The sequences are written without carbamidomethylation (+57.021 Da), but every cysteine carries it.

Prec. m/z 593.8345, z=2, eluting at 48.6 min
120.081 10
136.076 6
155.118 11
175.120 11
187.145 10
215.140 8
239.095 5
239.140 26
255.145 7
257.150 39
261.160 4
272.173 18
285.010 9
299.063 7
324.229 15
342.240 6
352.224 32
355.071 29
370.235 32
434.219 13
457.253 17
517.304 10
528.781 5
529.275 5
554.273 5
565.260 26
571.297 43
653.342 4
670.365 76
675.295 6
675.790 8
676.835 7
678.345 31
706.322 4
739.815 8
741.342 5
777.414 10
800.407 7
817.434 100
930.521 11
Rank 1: [+42.0106]-LTLFVNGQPR (prob. 99%)
Modifications: acetylation on the N-terminus
Chemical formula: C54H87N15O15
Calculated mass: 1185.6506 Da
Error: +3.2 ppm
Share of listed intensity explained: 69%
Backbone bonds with an ion: 7 of 9
Species: Homo sapiens
Fragment matches: 120.08 is F immonium; 175.12 is y1; 187.15 is TL-CO internal; 215.14 is TL internal; 239.14 is b2-H2O; 255.15 is y2-NH3; 257.15 is b2; 261.16 is LF internal; 272.17 is y2; 342.24 is a3; 352.22 is b3-H2O; 370.24 is b3; 457.25 is y4; 517.30 is b4; 554.27 is y5-NH3; 571.30 is y5; 653.34 is y6-NH3; 670.37 is y6; 800.41 is y7-NH3; 817.43 is y7; 930.52 is y8

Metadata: The sample was sourced from Homo sapiens. The digest was prepared with trypsin. Fragmentation = HCD.